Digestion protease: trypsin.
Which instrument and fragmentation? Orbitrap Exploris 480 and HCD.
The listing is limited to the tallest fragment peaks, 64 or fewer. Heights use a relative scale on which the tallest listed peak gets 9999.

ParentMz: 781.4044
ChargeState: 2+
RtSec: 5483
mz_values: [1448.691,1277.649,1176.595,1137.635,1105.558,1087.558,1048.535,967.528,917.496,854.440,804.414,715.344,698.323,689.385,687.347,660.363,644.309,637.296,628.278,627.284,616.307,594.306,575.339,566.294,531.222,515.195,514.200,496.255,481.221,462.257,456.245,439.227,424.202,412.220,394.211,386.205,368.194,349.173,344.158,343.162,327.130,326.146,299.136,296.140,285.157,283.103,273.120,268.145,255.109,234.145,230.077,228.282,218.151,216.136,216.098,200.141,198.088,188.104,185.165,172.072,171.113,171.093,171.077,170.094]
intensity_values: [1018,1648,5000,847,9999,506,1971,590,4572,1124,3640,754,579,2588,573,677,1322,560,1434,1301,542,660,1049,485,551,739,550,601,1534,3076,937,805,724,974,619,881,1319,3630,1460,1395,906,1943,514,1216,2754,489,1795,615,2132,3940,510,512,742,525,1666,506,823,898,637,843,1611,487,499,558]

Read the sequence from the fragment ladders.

From precursor m/z 781.4044 and charge 2+, the neutral mass comes to 1560.794 Da.

From the C-terminus, the y series, with water plus one proton (19.018) as its origin:
y2 234.145: +215.127 = a gap that fits K + S (order open)
y3 349.173: +115.028 = D
y4 462.257: +113.084 = L/I
y5 575.339: +113.082 = L/I
y6 689.385: +114.046 = N
y7 804.414: +115.029 = D
y8 917.496: +113.082 = L/I
y9 1048.535: +131.039 = M
y10 1105.558: +57.023 = G
y11 1176.595: +71.037 = A
y12 1277.649: +101.054 = T
The last y ion falls 284.15 short of MH+, which corresponds to a gap that fits Q + R (order open)

Take a proton (1.007) as the start and read the b series from the N-terminus:
b2 171.113: +170.106 = a gap that fits A + V, or G + L/I (order open)
b3 285.157: +114.044 = N
b4 386.205: +101.048 = T

That gives (170.106 Da)NTAGMLDNLLD(215.127 Da); these steps do not settle the rest. L is written for L/I.

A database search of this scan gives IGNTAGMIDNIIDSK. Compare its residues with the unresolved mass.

IG weighs 170.106, for the gap of 170.106.
SK weighs 215.127, for the gap of 215.127.
The whole peptide comes to 1560.782 Da, against 1560.794 measured.

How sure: probable, 90%
Annotated peaks:
m/z 1105.558: y10+
m/z 1176.595: y11+
m/z 917.496: y8+
m/z 234.145: y2+
m/z 804.414: y7+
m/z 349.173: y3+
m/z 462.257: y4+
m/z 285.157: b3+
m/z 689.385: y6+
m/z 255.109: int(GNT-H2O)
m/z 1048.535: y9+
m/z 273.120: int(GNT)
m/z 216.098: int(NT)
m/z 1277.649: y12+
m/z 171.113: b2+
m/z 344.158: int(GNTA)
m/z 628.278: b7-NH3+
m/z 343.162: int(IDN)
m/z 368.194: b4-H2O+
m/z 575.339: y5+
m/z 456.245: int(IDNI)
m/z 188.104: int(NT-CO)
m/z 386.205: b4+
m/z 172.072: int(GN)
m/z 198.088: int(NT-H2O)
m/z 439.227: b5-H2O+
m/z 496.255: b6-H2O+
m/z 687.347: y13-H2O++
m/z 216.136: y2-H2O+
m/z 230.077: int(DN)
m/z 1087.558: y10-H2O+